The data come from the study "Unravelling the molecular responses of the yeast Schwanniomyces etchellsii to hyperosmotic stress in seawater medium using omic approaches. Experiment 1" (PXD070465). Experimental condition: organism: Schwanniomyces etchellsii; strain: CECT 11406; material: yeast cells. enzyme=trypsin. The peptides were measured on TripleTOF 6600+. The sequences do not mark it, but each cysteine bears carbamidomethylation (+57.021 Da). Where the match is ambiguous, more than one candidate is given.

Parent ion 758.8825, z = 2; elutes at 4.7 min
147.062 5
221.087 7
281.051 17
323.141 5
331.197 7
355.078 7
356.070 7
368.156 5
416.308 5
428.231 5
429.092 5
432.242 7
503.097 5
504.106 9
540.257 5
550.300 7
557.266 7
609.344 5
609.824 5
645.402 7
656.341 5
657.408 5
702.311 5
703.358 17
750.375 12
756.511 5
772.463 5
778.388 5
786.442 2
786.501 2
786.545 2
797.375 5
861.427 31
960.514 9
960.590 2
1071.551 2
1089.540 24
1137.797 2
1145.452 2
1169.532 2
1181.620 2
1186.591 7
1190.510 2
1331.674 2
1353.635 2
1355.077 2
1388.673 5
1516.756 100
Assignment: ANNKEVSAPSSTPSK, 99%
Precursor mass error: -1.6 ppm
Assigned peaks: 331.197 y3, 428.231 b4, 432.242 y4, 557.266 b5, 656.341 b6, 703.358 y7, 750.375 p-NH3++, 797.375 b8-NH3, 861.427 y9, 960.514 y10, 1071.551 y11-H2O, 1089.540 y11, 1169.532 b12-NH3, 1186.591 b12, 1331.674 y13, 1353.635 b14-NH3, 1516.756 p